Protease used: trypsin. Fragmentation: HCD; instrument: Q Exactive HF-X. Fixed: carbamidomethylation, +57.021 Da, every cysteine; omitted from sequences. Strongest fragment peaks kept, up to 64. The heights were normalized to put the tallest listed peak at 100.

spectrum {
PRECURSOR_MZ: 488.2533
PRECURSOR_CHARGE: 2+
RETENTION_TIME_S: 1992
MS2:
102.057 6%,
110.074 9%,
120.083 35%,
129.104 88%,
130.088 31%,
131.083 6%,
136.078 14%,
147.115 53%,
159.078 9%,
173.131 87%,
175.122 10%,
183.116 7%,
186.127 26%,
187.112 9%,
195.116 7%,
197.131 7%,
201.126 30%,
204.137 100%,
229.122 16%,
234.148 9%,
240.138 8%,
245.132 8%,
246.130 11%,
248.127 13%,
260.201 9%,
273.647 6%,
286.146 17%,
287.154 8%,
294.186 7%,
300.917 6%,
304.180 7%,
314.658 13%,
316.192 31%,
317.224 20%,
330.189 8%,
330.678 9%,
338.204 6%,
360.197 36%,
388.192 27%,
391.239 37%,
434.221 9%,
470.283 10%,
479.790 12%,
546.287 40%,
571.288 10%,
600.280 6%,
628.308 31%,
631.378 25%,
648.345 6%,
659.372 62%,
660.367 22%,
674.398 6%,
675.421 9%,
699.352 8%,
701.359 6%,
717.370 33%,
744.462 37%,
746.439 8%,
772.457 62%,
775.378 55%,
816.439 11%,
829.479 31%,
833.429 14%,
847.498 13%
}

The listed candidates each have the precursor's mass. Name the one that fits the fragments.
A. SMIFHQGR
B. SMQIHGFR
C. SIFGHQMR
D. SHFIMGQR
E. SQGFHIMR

C
b and y ion matches: 2 for A, 1 for B, 9 for C, 2 for D and 1 for E.

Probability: 98%
Peaks accounted for: H immonium (110.07), F immonium (120.08), a2 (173.13), y1 (175.12), b2-H2O (183.12), b2 (201.13), y4 2+ (286.15), y5 2+ (314.66), b3-H2O (330.19), y6 2+ (388.19), y3 (434.22), y4 (571.29), y5 (628.31), y6 (775.38)